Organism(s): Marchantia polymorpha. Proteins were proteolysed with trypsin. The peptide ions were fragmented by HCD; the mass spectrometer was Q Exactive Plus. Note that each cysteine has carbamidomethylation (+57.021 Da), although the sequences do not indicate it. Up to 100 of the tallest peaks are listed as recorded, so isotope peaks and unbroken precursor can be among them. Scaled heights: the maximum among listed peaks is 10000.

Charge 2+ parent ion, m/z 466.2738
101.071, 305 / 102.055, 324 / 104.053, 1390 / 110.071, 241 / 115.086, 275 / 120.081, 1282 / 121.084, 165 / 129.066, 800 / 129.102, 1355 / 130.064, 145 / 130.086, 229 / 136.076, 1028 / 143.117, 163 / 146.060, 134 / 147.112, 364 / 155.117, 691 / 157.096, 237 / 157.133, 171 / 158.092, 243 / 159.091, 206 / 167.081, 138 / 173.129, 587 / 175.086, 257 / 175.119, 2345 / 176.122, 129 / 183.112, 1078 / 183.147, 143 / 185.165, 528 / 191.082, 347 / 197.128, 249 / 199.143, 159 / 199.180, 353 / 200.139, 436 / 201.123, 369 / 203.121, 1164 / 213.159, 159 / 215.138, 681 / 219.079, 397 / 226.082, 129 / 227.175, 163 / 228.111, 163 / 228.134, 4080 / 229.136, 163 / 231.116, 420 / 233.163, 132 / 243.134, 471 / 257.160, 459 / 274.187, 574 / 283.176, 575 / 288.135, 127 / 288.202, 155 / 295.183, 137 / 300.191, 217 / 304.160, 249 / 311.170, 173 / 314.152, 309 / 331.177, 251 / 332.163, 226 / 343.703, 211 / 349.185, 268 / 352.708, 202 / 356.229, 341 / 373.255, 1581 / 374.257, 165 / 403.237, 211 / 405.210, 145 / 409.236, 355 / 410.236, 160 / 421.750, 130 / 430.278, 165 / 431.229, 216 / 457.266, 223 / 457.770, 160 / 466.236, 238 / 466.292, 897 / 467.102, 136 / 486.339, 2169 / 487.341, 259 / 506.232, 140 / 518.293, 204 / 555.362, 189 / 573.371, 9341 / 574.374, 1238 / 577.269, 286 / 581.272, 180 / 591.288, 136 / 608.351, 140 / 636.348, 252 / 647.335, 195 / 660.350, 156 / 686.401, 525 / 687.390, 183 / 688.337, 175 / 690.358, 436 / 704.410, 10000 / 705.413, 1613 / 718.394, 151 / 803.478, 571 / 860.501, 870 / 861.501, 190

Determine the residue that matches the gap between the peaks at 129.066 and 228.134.
The spacing of 99.068 matches valine (V), whose residue mass is 99.068.

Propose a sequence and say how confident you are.
* AGVMSIVVR (confident, 99%)

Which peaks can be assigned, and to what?
a2+ at 101.071; immonium M at 104.053; b2+ at 129.066; int(GV-CO) at 129.102; int(GV) at 157.096; y1-NH3+ at 158.092; int(SI-CO) at 173.129; y1+ at 175.119; y1+ isotope at 176.122; int(SI-H2O) at 183.112; int(IV-CO) at 185.165; int(MS-CO) at 191.082; int(VV) at 199.143; a3+ at 200.139; int(SI) at 201.123; int(VM-CO) at 203.121; int(IV) at 213.159; int(MS) at 219.079; b3+ at 228.134; b3+ isotope at 229.136; int(VM) at 231.116; y2-NH3+ at 257.160; y2+ at 274.187; int(GVM) at 288.135; int(SIV) at 300.191; int(MSI-H2O) at 314.152; int(MSI) at 332.163; y6-H2O++ at 343.703; y6++ at 352.708; y3-NH3+ at 356.229; y3+ at 373.255; y3+ isotope at 374.257; y8-H2O++ at 421.750; int(VMSI) at 431.229; precursor-H2O++ at 457.266; precursor-H2O++ isotope at 457.770; y4+ at 486.339; y4+ isotope at 487.341; y5-H2O+ at 555.362; y5+ at 573.371; y5+ isotope at 574.374; y6-H2O+ at 686.401; y6-NH3+ at 687.390; y6+ at 704.410; y6+ isotope at 705.413; y7+ at 803.478; y8+ at 860.501; y8+ isotope at 861.501